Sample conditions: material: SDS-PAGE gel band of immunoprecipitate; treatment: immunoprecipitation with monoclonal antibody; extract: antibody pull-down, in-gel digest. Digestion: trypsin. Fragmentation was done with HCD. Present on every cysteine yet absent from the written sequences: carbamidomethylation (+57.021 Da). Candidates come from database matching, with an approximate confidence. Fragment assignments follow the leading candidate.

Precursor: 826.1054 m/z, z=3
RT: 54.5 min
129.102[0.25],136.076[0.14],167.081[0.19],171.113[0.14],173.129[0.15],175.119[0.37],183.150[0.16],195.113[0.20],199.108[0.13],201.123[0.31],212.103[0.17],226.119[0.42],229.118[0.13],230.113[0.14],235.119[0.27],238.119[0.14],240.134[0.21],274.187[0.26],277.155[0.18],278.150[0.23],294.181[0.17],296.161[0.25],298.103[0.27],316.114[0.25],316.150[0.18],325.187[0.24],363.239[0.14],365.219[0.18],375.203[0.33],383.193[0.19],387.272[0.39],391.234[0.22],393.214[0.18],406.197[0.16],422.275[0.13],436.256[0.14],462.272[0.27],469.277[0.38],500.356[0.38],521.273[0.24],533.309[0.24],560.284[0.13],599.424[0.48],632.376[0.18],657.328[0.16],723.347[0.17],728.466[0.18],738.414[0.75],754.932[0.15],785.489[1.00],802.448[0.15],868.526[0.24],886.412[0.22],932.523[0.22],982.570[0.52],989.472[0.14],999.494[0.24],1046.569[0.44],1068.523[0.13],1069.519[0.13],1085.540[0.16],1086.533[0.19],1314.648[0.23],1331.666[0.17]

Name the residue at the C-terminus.
R, that is, arginine.

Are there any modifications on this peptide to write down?
Yes, as follows: oxidation on M14.

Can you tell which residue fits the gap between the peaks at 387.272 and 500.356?
For a gap of 113.084, the match is leucine or isoleucine (L/I), with residue mass 113.084.

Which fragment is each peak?
Imm-Y at 136.076, y1 at 175.119, b2-18 at 212.103, b2 at 230.113, y2 at 274.187, internal SID at 316.150, b3-18 at 325.187, y3 at 387.272, y4 at 500.356, b5-17 at 560.284, y5 at 599.424, b11-18^2 at 657.328, b6-17 at 723.347, y6 at 728.466, y7 at 785.489, y8-64 at 868.526, b7-17 at 886.412, y8 at 932.523, y9-64 at 982.570, b8-17 at 999.494, y9 at 1046.569, b9-18 at 1085.540, b9-17 at 1086.533, b11-17 at 1314.648, b11 at 1331.666

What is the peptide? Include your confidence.
QTIPHYYLSIDVNM(ox)GEVLLVR, probability 0.99

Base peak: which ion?
The annotation at m/z 785.489 is y7, which stands for the last 7 residues (GEVLLVR), charge 1+.